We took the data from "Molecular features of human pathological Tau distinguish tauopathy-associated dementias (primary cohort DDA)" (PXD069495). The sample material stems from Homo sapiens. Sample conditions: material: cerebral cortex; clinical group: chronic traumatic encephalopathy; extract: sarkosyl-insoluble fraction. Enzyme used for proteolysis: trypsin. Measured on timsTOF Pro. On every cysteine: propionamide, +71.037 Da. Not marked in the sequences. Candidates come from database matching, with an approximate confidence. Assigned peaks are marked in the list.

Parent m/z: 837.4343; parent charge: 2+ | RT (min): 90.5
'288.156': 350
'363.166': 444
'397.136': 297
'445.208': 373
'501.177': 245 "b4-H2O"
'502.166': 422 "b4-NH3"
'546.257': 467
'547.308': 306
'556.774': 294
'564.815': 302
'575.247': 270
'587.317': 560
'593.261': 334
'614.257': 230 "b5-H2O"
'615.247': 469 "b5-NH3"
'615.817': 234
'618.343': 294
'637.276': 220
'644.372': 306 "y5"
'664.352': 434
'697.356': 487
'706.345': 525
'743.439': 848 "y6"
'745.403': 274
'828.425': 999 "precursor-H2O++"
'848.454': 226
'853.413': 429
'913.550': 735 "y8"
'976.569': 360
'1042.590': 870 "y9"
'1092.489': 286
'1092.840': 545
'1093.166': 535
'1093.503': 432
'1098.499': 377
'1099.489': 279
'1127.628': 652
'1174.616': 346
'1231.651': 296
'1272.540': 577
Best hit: QTCDIEGLVELLNR (confidence 90%)
PTMs: only the fixed ones
Elemental formula: C70H120N20O25S
Error: +5.2 ppm
Explained intensity: 30%
Bonds covered: 4 of 13
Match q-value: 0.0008
Protein's organism: Homo sapiens
Residues whose order the peaks leave open: Q1-I5, G7-L8, E10-R14
Likely also present: SLSLCNMFLDEMAK/2 at m/z 836.89, with b3 288.156, y5 593.261, y6 706.345, y7 853.413, y9 1098.499, y10 1272.540